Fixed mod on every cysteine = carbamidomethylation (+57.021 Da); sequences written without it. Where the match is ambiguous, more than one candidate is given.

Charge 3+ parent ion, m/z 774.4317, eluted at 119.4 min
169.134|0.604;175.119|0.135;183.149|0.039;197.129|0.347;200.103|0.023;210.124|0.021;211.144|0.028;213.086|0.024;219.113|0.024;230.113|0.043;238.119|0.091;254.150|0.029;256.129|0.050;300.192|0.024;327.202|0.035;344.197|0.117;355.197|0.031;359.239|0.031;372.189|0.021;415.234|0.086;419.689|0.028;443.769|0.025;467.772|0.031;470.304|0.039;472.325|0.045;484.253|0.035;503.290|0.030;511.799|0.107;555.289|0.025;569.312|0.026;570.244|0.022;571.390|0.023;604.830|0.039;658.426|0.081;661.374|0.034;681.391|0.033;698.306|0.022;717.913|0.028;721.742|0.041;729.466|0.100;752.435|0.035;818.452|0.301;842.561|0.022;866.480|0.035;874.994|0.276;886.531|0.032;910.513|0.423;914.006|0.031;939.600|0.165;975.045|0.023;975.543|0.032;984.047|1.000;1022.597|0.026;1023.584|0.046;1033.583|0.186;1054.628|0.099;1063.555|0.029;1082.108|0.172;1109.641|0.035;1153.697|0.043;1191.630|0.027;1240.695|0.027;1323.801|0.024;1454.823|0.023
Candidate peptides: {"GTPVFALSNLLADRFGQFLVR": "99%"}
Formula: C108H169N29O28 | Theoretical neutral mass: 2320.2692 Da | Precursor error: +1.8 ppm | Matched intensity: 76% | Bond coverage: 12 of 20 | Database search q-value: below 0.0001 | Organism: Myxococcus xanthus | Residues whose order the peaks leave open: G1-T2, S8-N9, R14-V20
Peak assignments: 169.134 PV-28 internal; 175.119 y1; 197.129 PV internal; 219.113 FA internal; 238.119 b3-18; 256.129 b3; 327.202 a4; 344.197 PVF internal; 355.197 b4; 415.234 PVFA internal; 484.253 b5-18; 503.290 y8-17^2; 511.799 y8^2; 555.289 b6-18; 569.312 y9^2; 604.830 y10^2; 661.374 y11^2; 717.913 y12^2; 721.742 y19^3; 818.452 y14^2; 874.994 y15^2; 910.513 y16^2; 975.045 y17-18^2; 975.543 y17-18^2 M+1; 984.047 y17^2; 1022.597 y8; 1033.583 y18^2; 1082.108 y19^2; 1191.630 y10-17

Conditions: The origin of the sample is Myxococcus xanthus DK 1622. The sample: strain: DK1622 derivative. Enzyme: trypsin. MS instrument: Q Exactive.